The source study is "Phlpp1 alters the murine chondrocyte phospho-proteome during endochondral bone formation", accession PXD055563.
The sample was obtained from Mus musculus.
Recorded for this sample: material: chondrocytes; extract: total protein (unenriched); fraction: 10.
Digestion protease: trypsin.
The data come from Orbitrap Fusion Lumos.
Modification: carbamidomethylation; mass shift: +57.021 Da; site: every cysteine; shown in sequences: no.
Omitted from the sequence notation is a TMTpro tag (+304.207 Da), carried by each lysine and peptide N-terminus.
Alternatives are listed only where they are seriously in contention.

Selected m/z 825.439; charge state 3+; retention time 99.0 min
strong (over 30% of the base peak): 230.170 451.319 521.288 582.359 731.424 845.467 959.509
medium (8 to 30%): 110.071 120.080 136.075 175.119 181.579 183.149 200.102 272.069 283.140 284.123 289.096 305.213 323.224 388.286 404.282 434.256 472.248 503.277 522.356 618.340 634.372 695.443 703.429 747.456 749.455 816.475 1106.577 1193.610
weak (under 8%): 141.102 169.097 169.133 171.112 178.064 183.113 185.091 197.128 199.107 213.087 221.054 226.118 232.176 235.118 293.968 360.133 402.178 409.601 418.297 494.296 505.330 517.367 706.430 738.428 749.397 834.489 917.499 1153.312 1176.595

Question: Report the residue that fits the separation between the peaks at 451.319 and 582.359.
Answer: Subtraction gives 131.040, which matches the residue mass of methionine (M) (131.040).

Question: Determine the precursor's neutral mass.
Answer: 2473.295 Da, obtained as 3 × (m/z − 1.00728).

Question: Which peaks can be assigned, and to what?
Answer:
m/z 451.32: y1 +K
m/z 582.36: y2 +M
m/z 695.44: y3 +L
m/z 434.26: b1 +E
m/z 521.29: b2 +S
m/z 618.34: b3 +P
m/z 731.42: b4 +L
m/z 845.47: b5 +N
m/z 959.51: b6 +N
m/z 1106.58: b7 +F
m/z 1193.61: b8 +S
m/z 749.40: y10-H2O^2+
m/z 503.28: b2-H2O
m/z 703.43: a4
m/z 171.11: int(VA)
m/z 185.09: int(SP)
m/z 200.10: int(AQ)
m/z 289.10: int(QC)
m/z 360.13: int(AQC)
m/z 402.18: int(CQL)
m/z 120.08: F immonium
m/z 305.21: cleaved tag

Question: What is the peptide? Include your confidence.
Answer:
- ESPLNNFSVAQCQLMK (0.99)